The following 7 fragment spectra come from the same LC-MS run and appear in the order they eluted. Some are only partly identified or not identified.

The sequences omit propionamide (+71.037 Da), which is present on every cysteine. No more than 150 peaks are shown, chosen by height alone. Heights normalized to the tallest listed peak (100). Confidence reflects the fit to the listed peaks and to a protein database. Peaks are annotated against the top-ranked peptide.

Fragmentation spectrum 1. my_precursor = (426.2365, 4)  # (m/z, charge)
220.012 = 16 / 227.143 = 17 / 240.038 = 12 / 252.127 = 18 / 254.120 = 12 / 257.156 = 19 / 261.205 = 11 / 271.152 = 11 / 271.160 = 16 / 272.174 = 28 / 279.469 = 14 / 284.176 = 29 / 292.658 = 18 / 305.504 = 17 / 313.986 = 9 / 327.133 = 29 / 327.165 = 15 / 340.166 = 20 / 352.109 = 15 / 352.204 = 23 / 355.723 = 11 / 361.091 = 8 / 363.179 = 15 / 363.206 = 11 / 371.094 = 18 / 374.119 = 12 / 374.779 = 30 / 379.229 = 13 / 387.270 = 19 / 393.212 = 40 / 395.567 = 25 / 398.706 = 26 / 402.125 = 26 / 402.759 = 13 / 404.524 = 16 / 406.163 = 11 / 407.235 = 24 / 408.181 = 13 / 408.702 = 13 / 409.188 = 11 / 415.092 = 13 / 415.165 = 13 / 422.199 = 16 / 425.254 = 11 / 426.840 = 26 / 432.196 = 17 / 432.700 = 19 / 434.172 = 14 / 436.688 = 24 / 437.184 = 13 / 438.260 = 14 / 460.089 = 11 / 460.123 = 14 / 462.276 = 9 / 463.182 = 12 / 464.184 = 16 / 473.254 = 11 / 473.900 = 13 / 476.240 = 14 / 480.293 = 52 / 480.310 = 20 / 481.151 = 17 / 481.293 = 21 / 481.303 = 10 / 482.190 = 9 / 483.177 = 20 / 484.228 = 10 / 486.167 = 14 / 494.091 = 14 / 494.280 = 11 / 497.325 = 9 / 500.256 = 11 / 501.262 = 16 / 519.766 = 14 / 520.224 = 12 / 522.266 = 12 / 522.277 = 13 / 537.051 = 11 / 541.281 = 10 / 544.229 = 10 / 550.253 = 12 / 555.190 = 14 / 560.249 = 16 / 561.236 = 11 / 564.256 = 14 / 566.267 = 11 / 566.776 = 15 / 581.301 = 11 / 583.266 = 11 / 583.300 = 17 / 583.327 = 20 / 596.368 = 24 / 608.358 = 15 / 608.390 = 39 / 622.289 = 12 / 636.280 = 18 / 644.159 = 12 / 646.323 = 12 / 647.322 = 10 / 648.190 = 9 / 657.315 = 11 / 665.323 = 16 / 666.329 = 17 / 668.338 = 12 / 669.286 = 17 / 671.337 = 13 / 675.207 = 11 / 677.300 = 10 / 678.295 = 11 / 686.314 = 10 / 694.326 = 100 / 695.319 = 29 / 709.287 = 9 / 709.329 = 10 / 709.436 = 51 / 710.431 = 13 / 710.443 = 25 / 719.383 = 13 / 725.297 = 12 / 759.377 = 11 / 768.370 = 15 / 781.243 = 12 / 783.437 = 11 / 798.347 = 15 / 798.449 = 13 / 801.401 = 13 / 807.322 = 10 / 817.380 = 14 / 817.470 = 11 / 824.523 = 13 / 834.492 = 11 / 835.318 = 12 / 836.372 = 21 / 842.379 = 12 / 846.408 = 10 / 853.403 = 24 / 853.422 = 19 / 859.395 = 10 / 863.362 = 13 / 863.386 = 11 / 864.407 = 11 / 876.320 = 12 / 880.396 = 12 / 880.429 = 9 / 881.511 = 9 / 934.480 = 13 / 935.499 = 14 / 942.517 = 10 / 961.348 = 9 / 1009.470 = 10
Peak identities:
y2 +HK 284.176
y4 +PV 480.293
y5 +K 608.390
y6 +T 709.436
y10+++ 407.235
b2 +RN 271.152
b5 +PDT(-h2o) 566.267
b6 +Q 694.326
b7 +W 880.396
y7-H2O++ 402.759
b2-NH3 254.120
b6-NH3 677.300
b7-NH3 863.362
b7-NH3++ 432.196
a6 666.329
y4 isotope 481.293
y6 isotope 710.443
Assignment: RNPDT(-h2o)QWITKPVHK (25%); RNPD(-h2o)TQWITKPVHK (15%)
Positional isomers that this scan does not fully resolve.

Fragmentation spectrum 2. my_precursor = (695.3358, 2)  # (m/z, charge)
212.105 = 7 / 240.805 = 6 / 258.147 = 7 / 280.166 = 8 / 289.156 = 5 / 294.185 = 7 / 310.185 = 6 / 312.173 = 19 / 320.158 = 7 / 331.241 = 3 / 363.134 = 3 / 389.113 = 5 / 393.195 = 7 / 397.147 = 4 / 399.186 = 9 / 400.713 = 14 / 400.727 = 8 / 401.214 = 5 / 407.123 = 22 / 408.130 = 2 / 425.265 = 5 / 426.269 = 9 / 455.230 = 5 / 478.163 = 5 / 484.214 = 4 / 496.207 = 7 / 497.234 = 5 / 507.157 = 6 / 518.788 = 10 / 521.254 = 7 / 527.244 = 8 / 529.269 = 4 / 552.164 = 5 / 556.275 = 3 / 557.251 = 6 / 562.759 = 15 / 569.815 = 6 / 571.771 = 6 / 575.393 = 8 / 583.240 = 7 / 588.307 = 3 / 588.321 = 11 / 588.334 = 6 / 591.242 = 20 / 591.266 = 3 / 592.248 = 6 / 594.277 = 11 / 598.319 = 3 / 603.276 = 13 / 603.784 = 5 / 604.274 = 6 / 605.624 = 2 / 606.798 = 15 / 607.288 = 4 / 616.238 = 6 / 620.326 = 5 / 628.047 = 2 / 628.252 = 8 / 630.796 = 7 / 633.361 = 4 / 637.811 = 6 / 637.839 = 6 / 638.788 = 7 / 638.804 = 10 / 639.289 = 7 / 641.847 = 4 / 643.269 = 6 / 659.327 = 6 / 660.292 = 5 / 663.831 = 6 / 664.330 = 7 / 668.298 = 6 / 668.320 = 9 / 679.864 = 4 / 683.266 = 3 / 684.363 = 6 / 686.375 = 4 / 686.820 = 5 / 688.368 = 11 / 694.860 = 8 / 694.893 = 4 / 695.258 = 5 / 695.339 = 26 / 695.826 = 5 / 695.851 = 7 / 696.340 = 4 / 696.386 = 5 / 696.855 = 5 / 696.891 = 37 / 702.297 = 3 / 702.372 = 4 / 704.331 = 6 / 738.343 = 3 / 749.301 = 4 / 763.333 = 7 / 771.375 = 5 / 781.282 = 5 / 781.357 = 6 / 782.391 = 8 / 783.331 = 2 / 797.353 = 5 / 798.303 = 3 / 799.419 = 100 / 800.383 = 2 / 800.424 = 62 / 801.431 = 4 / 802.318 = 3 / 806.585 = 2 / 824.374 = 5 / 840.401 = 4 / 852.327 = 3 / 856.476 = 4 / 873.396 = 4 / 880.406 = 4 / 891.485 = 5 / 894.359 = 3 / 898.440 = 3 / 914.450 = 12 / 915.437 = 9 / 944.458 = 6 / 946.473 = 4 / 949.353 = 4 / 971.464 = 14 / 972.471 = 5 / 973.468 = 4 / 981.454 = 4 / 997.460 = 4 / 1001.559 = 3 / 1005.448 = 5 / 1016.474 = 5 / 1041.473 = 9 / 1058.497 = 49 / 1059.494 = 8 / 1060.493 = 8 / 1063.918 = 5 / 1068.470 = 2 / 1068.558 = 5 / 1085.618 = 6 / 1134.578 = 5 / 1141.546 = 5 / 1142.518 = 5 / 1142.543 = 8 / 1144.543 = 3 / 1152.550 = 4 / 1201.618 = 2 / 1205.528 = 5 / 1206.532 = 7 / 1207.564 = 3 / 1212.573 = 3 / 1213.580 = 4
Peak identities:
y2 +HR 312.173
y3 +L 425.265
y4 +Y 588.321
y5 +N 702.372
y6 +P 799.419
y7 +D 914.450
y8 +G 971.464
y9 +S 1058.497
y10 +M(ox) 1205.528
y10++ 603.276
y11++ +A 638.788
b6 591.242
y6-NH3 782.391
y9-NH3 1041.473
y10-H2O++ 594.277
y11-CH4SO 1212.573
b6-CH4SO 527.244
b8-CH4SO 738.343
precursor-NH3++ 686.820
internal-AM(ox)SG 363.134
internal-M(ox)SGD 407.123
internal-M(ox)SGD isotope 408.130
b6 isotope 592.248
y10++ isotope 603.784
y11++ isotope 639.289
y6 isotope 800.424
y6 2nd isotope 801.431
y8 isotope 972.471
y8 2nd isotope 973.468
y9 isotope 1059.494
y9 2nd isotope 1060.493
y11-CH4SO isotope 1213.580
Assignment: LAM(ox)SGDPNYLHR (99%)

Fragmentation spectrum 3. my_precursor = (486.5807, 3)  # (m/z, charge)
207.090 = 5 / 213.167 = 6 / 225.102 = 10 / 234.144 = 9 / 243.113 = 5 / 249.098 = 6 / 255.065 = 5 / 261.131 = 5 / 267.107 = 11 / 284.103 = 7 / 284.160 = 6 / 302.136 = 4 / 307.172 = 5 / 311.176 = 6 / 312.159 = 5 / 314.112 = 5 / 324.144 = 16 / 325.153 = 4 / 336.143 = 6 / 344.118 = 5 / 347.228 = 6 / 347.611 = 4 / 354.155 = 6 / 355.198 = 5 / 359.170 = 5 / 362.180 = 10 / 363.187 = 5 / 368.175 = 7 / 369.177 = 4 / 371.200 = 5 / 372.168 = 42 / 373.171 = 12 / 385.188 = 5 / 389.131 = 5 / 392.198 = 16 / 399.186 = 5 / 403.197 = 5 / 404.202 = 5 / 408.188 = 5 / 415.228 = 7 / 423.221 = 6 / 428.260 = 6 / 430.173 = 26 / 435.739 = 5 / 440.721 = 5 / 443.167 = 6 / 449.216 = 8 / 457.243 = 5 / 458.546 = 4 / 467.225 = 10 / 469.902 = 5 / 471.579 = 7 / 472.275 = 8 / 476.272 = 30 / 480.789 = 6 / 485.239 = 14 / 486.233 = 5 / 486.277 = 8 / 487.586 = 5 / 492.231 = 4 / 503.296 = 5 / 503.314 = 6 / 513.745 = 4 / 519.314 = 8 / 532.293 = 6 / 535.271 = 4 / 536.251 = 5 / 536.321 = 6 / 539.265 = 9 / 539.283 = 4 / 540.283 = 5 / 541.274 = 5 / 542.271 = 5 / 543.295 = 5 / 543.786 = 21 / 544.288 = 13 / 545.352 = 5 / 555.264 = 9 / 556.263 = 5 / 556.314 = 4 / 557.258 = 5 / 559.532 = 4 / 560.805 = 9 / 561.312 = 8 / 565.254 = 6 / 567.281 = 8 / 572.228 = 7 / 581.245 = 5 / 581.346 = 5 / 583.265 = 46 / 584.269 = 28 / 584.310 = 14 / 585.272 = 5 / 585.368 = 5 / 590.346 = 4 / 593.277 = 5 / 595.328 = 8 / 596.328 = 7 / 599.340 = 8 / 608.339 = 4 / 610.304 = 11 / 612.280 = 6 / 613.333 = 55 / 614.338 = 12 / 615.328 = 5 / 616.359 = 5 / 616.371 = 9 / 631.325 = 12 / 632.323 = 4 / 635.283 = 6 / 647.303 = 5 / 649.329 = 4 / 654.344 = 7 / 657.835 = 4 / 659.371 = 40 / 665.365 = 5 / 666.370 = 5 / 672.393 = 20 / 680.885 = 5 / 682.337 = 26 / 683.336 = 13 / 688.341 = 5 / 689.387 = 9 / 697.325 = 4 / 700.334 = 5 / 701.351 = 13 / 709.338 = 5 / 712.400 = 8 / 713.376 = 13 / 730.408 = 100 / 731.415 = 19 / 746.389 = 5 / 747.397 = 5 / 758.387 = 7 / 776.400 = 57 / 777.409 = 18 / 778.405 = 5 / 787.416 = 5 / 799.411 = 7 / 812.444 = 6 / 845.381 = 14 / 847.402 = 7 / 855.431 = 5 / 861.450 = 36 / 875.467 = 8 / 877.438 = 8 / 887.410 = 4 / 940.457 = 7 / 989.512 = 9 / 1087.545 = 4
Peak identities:
y2 +SK 234.144
y3 +L 347.228
y4 +E 476.272
y5 +H 613.333
y5++ 307.172
y6 +Y 776.400
y7 +V 875.467
y8 +N 989.512
y9++ +P 543.786
b2 +HS 225.102
b3 +F 372.168
b5 +PN 583.265
b6 +V 682.337
b7 +Y 845.381
y5-H2O 595.328
y6-H2O 758.387
y9-NH3++ 535.271
b2-H2O 207.090
b3-H2O 354.155
b5-H2O 565.254
b11-H2O++ 647.303
a6 654.344
internal-YHE 430.173
internal-HELS 467.225
b3 isotope 373.171
y9++ isotope 544.288
b5 isotope 584.269
b5 2nd isotope 585.272
y5 isotope 614.338
b6 isotope 683.336
y6 isotope 777.409
Assignment: HSFPNVYHELSK (99%)

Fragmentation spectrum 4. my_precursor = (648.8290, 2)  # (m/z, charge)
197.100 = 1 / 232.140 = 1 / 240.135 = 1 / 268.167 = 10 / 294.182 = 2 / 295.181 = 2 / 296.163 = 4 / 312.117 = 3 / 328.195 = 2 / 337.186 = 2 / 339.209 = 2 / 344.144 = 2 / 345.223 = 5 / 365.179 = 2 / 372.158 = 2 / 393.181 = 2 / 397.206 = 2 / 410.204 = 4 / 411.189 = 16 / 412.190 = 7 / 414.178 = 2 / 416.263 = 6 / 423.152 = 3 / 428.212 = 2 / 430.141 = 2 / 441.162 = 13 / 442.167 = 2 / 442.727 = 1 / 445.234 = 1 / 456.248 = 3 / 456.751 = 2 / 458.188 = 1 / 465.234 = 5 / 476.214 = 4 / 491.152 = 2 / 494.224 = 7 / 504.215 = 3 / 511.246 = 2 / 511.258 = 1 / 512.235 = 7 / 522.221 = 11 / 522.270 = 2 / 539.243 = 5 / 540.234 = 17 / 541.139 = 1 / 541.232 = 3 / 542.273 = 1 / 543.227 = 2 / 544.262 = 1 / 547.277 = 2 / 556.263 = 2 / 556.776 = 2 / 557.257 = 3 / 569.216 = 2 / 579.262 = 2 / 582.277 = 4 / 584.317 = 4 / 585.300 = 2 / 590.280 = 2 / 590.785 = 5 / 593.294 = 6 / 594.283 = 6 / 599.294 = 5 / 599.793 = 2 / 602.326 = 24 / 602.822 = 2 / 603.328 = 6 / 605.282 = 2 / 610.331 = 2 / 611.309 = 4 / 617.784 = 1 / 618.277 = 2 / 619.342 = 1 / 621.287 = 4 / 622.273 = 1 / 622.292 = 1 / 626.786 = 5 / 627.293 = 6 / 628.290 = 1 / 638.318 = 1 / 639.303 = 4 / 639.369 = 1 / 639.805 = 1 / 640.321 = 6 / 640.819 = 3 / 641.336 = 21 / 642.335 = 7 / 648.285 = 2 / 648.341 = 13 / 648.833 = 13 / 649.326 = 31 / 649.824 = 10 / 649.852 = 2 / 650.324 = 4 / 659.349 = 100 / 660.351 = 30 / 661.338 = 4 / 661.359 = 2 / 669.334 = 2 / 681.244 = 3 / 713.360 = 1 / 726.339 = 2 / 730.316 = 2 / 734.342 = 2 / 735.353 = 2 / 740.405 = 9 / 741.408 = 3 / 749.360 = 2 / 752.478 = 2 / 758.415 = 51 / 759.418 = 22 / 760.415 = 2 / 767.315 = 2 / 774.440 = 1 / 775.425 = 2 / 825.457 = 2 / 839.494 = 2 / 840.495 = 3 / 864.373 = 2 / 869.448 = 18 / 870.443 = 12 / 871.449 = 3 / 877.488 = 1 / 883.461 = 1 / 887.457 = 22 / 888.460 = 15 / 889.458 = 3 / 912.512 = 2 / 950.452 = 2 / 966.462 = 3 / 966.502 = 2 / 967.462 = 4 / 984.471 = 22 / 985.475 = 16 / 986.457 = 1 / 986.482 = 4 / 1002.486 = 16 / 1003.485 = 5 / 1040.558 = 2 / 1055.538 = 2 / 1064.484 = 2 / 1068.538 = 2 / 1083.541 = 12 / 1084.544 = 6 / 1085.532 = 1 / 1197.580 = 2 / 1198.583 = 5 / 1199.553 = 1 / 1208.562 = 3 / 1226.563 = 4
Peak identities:
y2 +GR 232.140
y3 +L 345.223
y4 +A 416.263
y6 +GE 602.326
y7 +G 659.349
y8 +V 758.415
y9 +E 887.457
y10 +D(-h2o) 984.471
y11 +V 1083.541
y11++ 542.273
y12 +N 1197.580
y12++ 599.294
b4 410.204
b5 +E 539.243
b6 +V 638.318
y3-NH3 328.195
y6-H2O 584.317
y6-NH3 585.300
y7-H2O 641.336
y8-H2O 740.405
y9-H2O 869.448
y10-H2O 966.462
y10-NH3 967.462
y12-H2O++ 590.280
y12-NH3++ 590.785
b3-H2O 295.181
b3-NH3 296.163
b4-NH3 393.181
b5-NH3 522.221
b6-NH3 621.287
b8-H2O 734.342
b9-NH3 864.373
precursor-NH3++ 640.321
precursor++ 648.833
y12++ isotope 599.793
y6 isotope 603.328
b6-NH3 isotope 622.292
precursor-NH3++ isotope 640.819
y7-H2O isotope 642.335
y7 isotope 660.351
y7 2nd isotope 661.359
y8-H2O isotope 741.408
y8 isotope 759.418
y8 2nd isotope 760.415
y9-H2O isotope 870.443
y9-H2O 2nd isotope 871.449
y9 isotope 888.460
y9 2nd isotope 889.458
y10 isotope 985.475
y10 2nd isotope 986.482
y11 isotope 1084.544
Assignment: VNVD(-h2o)EVGGEALGR (60%); VNVDE(-h2o)VGGEALGR (25%)
Positional isomers that this scan does not fully resolve.

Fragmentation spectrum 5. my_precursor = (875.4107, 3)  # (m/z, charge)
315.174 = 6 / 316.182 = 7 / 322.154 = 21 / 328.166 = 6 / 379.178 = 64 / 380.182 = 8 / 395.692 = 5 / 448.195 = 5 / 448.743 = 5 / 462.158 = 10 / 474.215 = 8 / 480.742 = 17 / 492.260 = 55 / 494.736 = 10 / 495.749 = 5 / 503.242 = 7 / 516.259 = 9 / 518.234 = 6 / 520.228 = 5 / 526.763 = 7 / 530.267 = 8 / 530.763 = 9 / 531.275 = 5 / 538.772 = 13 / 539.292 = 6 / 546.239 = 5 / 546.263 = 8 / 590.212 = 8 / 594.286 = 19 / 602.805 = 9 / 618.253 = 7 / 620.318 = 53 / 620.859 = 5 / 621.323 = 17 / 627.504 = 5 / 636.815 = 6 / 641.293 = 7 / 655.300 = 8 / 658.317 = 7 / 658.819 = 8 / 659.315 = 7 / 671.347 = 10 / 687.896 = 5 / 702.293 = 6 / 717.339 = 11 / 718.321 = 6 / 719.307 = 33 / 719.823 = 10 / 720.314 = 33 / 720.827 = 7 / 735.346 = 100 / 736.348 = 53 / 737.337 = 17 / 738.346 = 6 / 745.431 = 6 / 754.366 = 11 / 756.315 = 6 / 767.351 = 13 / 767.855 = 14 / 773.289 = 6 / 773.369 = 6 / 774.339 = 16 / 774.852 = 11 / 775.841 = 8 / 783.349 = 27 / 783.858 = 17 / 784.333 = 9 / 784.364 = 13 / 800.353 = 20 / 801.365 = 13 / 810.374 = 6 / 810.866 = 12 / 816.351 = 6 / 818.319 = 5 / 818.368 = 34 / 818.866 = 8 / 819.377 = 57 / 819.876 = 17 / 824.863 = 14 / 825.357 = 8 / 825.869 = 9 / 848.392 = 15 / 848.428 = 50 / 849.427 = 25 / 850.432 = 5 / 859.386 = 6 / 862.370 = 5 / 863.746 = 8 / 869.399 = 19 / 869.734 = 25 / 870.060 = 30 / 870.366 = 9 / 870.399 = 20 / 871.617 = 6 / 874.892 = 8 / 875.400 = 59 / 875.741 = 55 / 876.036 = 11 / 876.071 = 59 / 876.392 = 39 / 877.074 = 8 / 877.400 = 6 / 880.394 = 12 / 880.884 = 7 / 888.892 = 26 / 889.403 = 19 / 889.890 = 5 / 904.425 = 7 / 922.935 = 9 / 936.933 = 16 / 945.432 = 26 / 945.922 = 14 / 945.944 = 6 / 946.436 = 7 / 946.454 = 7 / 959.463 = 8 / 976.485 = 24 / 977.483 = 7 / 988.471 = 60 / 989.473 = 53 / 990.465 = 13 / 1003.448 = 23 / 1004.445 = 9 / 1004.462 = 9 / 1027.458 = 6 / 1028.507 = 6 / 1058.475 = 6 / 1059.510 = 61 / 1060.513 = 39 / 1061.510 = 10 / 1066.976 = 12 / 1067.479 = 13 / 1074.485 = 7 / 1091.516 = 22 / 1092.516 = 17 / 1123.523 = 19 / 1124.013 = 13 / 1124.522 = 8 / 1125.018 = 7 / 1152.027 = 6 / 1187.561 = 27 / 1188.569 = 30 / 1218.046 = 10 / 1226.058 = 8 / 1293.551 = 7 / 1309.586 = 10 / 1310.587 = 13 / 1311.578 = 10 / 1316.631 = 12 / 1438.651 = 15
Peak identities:
y2 +M(ox)R 322.154
y3 +G 379.178
y4 +L 492.260
y5 +Q 620.318
y6 +D 735.346
y7 +L 848.428
y8 +Q 976.485
y9 +D 1091.516
y9++ 546.263
y10 +W(diox) 1309.586
y10++ 655.300
y12++ +QQ 783.349
b5 618.253
b6 +T 719.307
b7 +V 818.368
b9 +GL 988.471
b9++ 494.736
b10 +A 1059.510
b10++ 530.267
b11 +Q 1187.561
b11++ 594.286
b12++ +Q 658.317
b13++ +W(diox) 767.351
b14++ +D 824.863
b15++ +Q 888.892
b16++ +L 945.432
b18++ +DQ 1066.976
b19++ +L 1123.523
b20++ +G 1152.027
y6-CH4SO 671.347
y6-H2O 717.339
y6-NH3 718.321
y8-NH3 959.463
y9-NH3 1074.485
y12-H2O++ 774.339
y12-NH3++ 774.852
b7-H2O 800.353
b14-NH3++ 816.351
b15-NH3++ 880.394
b16-NH3++ 936.933
b18-NH3++ 1058.475
precursor-H2O+++ 869.399
precursor+++ 875.400
y3 isotope 380.182
y5 isotope 621.323
b12++ isotope 658.819
b12++ 2nd isotope 659.315
y6 isotope 736.348
b13++ isotope 767.855
y12++ isotope 783.858
y12++ 2nd isotope 784.364
b14++ isotope 825.357
y7 isotope 849.427
y7 2nd isotope 850.432
precursor-H2O+++ isotope 869.734
precursor+++ isotope 875.741
precursor+++ 2nd isotope 876.071
y8 isotope 977.483
b9 isotope 989.473
b10 isotope 1060.513
b10 2nd isotope 1061.510
b18++ isotope 1067.479
y9 isotope 1092.516
b11 isotope 1188.569
y10 isotope 1310.587
Assignment: YTEHSTVGLAQQW(diox)DQLDQLGM(ox)R (90%)

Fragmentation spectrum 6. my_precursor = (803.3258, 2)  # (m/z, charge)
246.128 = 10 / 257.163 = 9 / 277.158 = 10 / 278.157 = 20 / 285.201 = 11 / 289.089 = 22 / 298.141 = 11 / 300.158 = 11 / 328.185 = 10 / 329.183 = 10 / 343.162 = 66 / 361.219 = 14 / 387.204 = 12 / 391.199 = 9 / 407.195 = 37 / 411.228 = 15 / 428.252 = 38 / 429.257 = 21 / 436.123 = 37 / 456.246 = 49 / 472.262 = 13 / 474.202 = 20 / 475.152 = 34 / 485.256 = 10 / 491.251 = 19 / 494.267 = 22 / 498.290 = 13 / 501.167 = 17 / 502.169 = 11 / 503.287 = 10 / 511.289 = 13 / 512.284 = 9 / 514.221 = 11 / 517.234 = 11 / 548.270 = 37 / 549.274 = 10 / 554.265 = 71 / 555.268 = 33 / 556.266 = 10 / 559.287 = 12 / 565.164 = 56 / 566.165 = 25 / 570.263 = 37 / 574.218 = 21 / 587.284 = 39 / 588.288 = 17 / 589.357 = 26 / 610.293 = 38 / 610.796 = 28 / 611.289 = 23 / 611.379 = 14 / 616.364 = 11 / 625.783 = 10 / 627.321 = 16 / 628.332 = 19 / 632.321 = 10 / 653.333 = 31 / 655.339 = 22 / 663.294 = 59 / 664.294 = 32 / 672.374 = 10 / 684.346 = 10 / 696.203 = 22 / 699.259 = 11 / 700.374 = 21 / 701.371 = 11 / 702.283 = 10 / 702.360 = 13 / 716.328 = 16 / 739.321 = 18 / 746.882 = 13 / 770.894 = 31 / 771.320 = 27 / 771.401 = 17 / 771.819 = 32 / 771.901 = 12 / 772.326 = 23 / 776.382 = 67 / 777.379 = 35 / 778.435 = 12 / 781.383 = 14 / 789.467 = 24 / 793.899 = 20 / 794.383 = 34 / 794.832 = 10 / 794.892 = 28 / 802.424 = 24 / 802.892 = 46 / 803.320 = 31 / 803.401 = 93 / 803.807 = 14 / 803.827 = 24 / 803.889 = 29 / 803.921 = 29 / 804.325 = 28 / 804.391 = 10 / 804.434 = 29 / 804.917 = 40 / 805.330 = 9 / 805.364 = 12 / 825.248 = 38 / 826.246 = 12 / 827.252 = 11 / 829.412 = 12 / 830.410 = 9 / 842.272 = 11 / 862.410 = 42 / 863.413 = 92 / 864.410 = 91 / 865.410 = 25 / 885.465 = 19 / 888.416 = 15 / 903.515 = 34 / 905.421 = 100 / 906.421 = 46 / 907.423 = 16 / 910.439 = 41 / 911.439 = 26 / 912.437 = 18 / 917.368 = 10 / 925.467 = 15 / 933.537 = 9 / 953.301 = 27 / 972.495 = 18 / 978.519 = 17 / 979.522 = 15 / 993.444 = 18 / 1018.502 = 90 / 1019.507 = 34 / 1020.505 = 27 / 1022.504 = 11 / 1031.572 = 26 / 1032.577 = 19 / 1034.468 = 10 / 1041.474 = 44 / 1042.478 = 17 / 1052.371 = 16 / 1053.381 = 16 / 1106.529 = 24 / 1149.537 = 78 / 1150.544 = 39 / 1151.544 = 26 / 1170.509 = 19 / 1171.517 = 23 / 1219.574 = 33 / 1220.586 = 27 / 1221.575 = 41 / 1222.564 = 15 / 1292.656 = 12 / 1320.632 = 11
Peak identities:
y2 +MK 278.157
y3 +E 407.195
y4 +F 554.265
y5 +V 653.333
y6 +Q 781.383
y6++ 391.199
y7 +E 910.439
y8 +M 1041.474
y9 +E 1170.509
b2 +(fo)-ME 289.089
b3 +M(ox) 436.123
b4 +E 565.164
b5 +M 696.203
b6 +E 825.248
b7 +Q 953.301
b8 +V 1052.371
b4-CH4SO 501.167
precursor-CH4SO++ 771.320
precursor++ 803.320
b4-CH4SO isotope 502.169
y4 isotope 555.268
b4 isotope 566.165
precursor-CH4SO++ isotope 771.819
precursor-CH4SO++ 2nd isotope 772.326
precursor++ isotope 803.827
precursor++ 2nd isotope 804.325
b6 isotope 826.246
b6 2nd isotope 827.252
y7 isotope 911.439
y7 2nd isotope 912.437
y8 isotope 1042.478
b8 isotope 1053.381
y9 isotope 1171.517
Assignment: (fo)-MEM(ox)EMEQVFEMK (85%)

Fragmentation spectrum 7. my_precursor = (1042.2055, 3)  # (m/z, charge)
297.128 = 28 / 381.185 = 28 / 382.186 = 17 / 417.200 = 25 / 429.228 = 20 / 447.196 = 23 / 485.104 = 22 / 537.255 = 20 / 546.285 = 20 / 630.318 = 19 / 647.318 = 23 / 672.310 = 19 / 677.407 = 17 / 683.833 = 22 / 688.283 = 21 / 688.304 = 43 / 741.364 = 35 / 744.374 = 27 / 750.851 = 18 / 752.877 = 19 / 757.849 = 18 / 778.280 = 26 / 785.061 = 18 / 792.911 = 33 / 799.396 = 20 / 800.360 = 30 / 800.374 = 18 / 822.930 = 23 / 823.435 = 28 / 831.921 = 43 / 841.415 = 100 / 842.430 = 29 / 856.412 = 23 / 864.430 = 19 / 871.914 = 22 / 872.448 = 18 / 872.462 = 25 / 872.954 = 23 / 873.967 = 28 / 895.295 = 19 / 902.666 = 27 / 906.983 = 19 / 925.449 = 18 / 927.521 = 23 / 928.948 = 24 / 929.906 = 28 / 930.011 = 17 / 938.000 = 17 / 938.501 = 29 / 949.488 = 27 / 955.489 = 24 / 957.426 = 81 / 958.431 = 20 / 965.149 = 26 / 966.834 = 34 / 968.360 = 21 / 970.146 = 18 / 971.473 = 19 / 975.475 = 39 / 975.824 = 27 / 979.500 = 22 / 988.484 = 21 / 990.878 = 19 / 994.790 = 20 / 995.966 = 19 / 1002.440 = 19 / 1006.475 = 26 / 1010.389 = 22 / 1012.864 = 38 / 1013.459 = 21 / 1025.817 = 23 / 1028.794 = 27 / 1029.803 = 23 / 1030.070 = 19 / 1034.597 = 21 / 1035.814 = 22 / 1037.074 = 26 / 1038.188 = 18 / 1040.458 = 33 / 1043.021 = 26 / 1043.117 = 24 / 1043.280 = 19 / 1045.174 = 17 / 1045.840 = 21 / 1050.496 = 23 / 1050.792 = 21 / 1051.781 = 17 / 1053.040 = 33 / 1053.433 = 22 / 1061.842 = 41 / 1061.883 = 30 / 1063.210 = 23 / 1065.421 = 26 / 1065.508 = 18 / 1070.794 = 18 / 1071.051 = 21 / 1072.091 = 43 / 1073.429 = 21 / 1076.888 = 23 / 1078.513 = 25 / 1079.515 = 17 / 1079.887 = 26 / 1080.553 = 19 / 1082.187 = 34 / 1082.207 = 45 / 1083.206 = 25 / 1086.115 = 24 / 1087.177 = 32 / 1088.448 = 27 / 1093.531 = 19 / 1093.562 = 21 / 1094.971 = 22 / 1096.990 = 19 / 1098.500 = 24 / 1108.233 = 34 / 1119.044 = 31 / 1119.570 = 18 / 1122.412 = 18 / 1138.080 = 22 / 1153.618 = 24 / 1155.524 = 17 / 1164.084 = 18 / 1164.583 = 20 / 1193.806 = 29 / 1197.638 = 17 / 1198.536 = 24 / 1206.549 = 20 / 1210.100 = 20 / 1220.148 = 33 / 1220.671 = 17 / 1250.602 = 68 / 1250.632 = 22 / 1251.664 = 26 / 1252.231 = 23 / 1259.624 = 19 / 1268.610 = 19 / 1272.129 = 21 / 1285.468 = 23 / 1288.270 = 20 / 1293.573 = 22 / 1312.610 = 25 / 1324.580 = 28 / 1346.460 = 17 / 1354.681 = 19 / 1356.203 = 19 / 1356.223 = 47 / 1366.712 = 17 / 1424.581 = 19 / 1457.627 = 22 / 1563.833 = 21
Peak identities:
y4 417.200
y6 +PC 688.304
y9 +PAT 957.426
y12 +PPV 1250.602
y15 +TVL 1563.833
b8 841.415
b15++ 752.877
b17++ +GT 831.921
b19++ +VL 938.000
b27++ 1354.681
b15-NH3++ 744.374
b17-H2O++ 822.930
b18-H2O++ 872.462
b17-H2O++ isotope 823.435
b19++ isotope 938.501
y9 isotope 958.431
Assignment: RLNDN(deam)GGLPPGEGLLGTVLPPVPATPCPTAE (50%); RLN(deam)DNGGLPPGEGLLGTVLPPVPATPCPTAE (10%)
Positional isomers that this scan does not fully resolve.

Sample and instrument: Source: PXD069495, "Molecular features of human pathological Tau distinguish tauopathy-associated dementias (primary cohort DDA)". organism=Homo sapiens. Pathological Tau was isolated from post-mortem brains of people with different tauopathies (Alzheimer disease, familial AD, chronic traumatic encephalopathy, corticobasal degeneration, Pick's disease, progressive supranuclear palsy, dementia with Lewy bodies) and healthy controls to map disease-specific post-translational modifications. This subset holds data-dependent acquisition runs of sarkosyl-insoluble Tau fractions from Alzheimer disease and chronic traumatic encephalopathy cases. Conditions of this sample: material: cerebral cortex; clinical group: chronic traumatic encephalopathy; extract: sarkosyl-insoluble fraction. The digest was prepared with trypsin. Data were collected on timsTOF Pro.